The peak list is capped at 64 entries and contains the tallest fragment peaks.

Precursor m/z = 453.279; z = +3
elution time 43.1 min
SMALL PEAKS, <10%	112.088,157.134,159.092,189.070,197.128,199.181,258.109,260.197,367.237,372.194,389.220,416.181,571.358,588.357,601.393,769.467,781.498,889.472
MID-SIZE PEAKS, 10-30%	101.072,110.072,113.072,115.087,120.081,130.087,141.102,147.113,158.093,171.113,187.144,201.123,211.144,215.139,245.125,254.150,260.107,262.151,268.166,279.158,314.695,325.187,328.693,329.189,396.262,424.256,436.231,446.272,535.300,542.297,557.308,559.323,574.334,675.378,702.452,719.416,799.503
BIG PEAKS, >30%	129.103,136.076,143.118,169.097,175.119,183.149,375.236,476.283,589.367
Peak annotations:
  175.119 y1 +R
  262.151 y2 +S
  375.236 y3 +I
  476.283 y4 +T
  589.367 y5 +L
  702.452 y6 +I
  799.503 y7 +P
  389.220 b3 +YKP
  559.323 b5 +AV
  328.693 b6 2+ +P
  769.467 b7 +I
  158.093 y1-NH3
  245.125 y2-NH3
  571.358 y5-H2O
  781.498 y7-H2O
  372.194 b3-NH3
  542.297 b5-NH3
  268.166 int. PAV
  396.262 int. KPAV
  112.088 Imm-R-NH3
  136.076 Imm-Y
Match: YKPAVPILTISR, very strong, 98%
Formula: C64H108N16O16
Theoretical neutral mass: 1356.8129 Da
Order not shown by the fragments: Y1-P3, A4-V5
Probably mixed in: AVTAQDVTQALSR [z=3] - b2 171.113, y4 446.272, y5 574.334, y6 675.378, y8 889.472

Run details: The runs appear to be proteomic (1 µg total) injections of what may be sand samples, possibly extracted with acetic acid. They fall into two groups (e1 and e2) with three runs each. Protease: trypsin. Acquired with HCD fragmentation.